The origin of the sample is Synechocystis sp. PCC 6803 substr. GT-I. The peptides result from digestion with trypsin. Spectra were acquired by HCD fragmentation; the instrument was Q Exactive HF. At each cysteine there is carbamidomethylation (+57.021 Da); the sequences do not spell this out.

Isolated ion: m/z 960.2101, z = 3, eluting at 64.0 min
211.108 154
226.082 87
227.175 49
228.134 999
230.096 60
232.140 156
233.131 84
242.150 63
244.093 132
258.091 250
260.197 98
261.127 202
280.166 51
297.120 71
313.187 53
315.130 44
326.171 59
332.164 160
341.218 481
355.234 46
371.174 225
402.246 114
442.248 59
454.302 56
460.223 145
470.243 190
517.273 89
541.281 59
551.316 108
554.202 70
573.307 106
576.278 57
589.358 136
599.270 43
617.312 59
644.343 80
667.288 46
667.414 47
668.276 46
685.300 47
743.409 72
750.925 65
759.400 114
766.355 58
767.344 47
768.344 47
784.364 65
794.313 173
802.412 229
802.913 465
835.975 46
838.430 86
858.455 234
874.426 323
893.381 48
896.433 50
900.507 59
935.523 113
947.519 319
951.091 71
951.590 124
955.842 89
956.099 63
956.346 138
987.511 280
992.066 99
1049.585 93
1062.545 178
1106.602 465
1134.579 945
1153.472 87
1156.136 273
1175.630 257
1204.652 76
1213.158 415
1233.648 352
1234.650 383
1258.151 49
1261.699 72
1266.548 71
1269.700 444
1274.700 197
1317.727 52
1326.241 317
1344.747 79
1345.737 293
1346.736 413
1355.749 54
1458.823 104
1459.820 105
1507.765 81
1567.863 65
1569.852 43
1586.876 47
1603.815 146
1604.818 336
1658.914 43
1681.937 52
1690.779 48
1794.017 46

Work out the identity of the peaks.
b2 (228.134), b3 (341.218), y20++ (1106.602), y23++ (1269.700), y22++ (1213.158), y24++ (1326.241), y21++ (1156.136), y8 (858.455), b2-NH3 (211.108), y5 (589.358), y17++ (935.523), b5-NH3 (551.316), y18++ (992.066), y2 (260.197), y19++ (1049.585), y12 (1344.747), y22-NH3++ (1204.652), b12-H2O (1261.699), y13++ (750.925), b4 (454.302), int. LAQ (313.187), y24-NH3++ (1317.727), b6 (667.414), y15++ (835.975), int. QIL (355.234), int. PGDSLE (599.270)

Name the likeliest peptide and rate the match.
VQILNVNDLAQAVRPIYLPGDSLELK
Confidence in the match: high
Probable co-eluting peptide: ENAPCLVFIDEIDAVGR (2+, m/z 959.47): y2 (232.140), b2 (244.093), b3 (315.130), y4 (402.246), y5 (517.273), b6 (685.300), y7 (759.400), b7 (784.364), y8 (874.426), y9 (987.511), y10 (1134.579), y11 (1233.648), y12 (1346.736), y14 (1603.815)